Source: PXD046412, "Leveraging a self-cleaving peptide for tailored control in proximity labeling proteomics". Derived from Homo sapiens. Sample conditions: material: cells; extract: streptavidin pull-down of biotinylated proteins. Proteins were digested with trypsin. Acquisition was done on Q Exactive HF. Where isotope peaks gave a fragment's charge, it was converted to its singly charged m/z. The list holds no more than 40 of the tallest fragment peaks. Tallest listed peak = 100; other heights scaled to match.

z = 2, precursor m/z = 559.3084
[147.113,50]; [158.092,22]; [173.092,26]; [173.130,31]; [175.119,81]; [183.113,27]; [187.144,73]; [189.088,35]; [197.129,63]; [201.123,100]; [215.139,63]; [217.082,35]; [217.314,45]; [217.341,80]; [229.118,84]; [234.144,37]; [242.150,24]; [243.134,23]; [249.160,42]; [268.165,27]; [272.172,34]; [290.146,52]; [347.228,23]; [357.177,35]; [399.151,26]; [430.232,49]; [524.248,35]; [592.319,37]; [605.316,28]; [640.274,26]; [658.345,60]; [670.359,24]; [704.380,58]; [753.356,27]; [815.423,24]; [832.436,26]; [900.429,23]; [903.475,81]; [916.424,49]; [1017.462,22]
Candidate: LTAQVEELSK
Match confidence: 0.99
Molecular formula: C48H84N12O18
Error: -0.4 ppm
Matched intensity: 33%
Species: Homo sapiens
Neutral mass: 1116.602 Da
Stretches of unproven order: L1-T2
Annotation:
y1 147.113
a2 187.144
b2-H2O 197.129
b2 215.139
y2 234.144
b3-H2O 268.165
y3 347.228
internal-QVE 357.177
y5 605.316
y6 704.380
y7 832.436
y8 903.475